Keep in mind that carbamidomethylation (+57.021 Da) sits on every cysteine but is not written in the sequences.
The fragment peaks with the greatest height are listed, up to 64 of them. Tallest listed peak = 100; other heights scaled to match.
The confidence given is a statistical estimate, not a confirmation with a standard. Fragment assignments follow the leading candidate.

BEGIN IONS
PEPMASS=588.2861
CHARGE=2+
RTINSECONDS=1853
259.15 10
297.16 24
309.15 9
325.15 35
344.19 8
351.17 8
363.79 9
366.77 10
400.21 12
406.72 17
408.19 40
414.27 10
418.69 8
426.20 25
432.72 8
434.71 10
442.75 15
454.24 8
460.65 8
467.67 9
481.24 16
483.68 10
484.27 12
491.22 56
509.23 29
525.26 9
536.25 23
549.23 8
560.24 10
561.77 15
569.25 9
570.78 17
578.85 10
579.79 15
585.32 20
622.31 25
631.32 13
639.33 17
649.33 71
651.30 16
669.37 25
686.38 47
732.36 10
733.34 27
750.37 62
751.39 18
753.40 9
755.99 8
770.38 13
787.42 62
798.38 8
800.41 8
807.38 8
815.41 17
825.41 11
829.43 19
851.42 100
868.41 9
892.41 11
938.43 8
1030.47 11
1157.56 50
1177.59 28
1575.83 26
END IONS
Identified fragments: {"351.17": "y3 +M(ox)GK", "408.19": "y4 +G", "536.25": "y5 +Q", "649.33": "y6 +L", "750.37": "y7 +T", "851.42": "y8 +T", "325.15": "b4", "426.20": "b5 +T", "825.41": "b9", "344.19": "y4-64", "686.38": "y7-64", "732.36": "y7-18", "787.42": "y8-64", "509.23": "b6-18", "622.31": "b7-18", "297.16": "a4", "579.79": "precursor-17^2"}
Leading candidate: AN(-nh3)GVTTLQGM(ox)GK
Probability correct: 70%
Could also be: none
Precursor neutral mass: 1174.558 Da

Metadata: Protease: trypsin. Acquired on timsTOF Pro.